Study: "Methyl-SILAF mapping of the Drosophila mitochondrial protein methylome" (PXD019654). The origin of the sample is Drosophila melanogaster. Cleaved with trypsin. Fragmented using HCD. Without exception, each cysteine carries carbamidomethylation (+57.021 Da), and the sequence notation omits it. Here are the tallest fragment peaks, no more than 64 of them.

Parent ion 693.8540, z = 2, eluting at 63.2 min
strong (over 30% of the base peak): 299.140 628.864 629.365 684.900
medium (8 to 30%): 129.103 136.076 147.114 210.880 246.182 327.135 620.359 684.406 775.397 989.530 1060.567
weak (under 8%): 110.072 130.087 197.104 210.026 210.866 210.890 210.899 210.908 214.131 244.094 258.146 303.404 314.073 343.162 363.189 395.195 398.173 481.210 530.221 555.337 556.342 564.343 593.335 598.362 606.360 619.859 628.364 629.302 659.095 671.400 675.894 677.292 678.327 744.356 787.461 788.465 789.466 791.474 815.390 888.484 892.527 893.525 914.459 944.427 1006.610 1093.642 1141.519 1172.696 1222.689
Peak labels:
  147.114 y1 +K
  246.182 y2 +V
  775.397 y7
  888.484 y8 +L
  989.530 y9 +T
  1060.567 y10 +A
  327.135 b2 +YY
  398.173 b3 +A
  1141.519 b10
  129.103 y1-H2O
  130.087 y1-NH3
  481.210 b4-H2O
  299.140 a2
  136.076 imm Y
Match: YYATLGDNKDVK
Reliability: 99%
Modifications: none; Calculated monoisotopic mass: 1385.6827 Da; Error: +7.7 ppm; Share of listed intensity explained: 30%; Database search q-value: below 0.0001; Protein match: Proline dehydrogenase 1, mitochondrial (slgA, Q04499); Protein positions: 355-366; Species: Drosophila melanogaster; Neutral mass: 1385.693 Da